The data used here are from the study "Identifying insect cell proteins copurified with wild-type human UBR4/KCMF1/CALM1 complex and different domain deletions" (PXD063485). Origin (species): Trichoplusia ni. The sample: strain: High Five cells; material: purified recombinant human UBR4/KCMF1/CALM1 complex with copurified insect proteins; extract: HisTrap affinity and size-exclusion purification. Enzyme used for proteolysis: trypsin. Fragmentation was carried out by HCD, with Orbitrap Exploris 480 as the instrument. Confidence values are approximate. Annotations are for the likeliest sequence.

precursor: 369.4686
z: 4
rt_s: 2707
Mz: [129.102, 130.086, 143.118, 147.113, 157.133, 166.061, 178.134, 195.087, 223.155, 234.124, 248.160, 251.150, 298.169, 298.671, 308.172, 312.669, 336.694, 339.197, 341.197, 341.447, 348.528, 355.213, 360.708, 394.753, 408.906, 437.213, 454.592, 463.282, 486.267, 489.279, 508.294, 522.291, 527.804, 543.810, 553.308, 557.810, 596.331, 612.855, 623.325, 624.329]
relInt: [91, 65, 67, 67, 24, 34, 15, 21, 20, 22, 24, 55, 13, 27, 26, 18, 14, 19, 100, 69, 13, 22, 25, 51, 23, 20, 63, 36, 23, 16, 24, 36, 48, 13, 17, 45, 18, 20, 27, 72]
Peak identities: y1 at 147.11 | y2 at 248.16 | y7^2+ at 394.75 | y8^2+ at 463.28 | y9^2+ at 527.80 | y11^2+ at 612.86 | y11^3+ at 408.91 | y12^3+ at 454.59 | y12^4+ at 341.20 | b2 at 251.15 | b3 at 308.17 | b9^2+ at 522.29 | b9^3+ at 348.53 | y1-18 at 129.10 | y1-17 at 130.09 | a2 at 223.16 | int. HGIE at 437.21 | y12^4+ isotope at 341.45
Best match: LHGIEHLRSLATK (prob. 99%)
Modified residues: none | Elemental formula: C65H111N21O18 | Theoretical neutral mass: 1473.8416 Da | Matched intensity: 59% | Neutral mass: 1473.845 Da